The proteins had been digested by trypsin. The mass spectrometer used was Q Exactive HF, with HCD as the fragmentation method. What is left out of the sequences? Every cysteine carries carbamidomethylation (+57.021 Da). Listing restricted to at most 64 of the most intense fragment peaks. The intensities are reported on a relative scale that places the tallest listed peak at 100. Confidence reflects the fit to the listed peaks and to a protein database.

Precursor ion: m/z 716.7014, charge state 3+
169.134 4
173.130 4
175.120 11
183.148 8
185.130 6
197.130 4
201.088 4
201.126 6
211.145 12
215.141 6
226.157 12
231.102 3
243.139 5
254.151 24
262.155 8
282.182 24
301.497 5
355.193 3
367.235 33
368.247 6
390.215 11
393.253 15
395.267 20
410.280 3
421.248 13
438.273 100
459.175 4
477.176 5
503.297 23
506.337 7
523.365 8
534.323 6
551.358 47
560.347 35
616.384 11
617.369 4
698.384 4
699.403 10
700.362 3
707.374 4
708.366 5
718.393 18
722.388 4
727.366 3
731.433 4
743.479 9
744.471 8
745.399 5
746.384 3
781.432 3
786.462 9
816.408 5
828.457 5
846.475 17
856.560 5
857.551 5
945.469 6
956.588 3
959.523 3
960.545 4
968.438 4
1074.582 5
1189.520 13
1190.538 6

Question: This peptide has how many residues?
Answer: The peptide is 20 residues long.

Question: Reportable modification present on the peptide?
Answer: Yes. Modification list: deamidation on N2.

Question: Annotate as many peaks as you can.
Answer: {"y1": 175.120, "y2": 262.155, "y3": 390.215, "y4": 503.297, "y5": 616.384, "y7": 846.475, "y9": 1074.582, "b9": 816.408, "b10": 945.469, "b12": 1189.520, "y6-H2O": 699.403, "y7-H2O": 828.457, "b8-H2O": 727.366}

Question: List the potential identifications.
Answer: VN(+0.98)SVSSGLAEEDLETLLQSR
Chance of being right: 90%
Could also be: none

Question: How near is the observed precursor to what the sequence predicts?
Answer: Since the calculated m/z is 716.6937, the error works out to +10.7 ppm.

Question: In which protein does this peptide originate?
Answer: Citramalyl-CoA lyase, mitochondrial (CLYBL, Q8N0X4), residues 108 to 127.

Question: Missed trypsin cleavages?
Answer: Count: 0.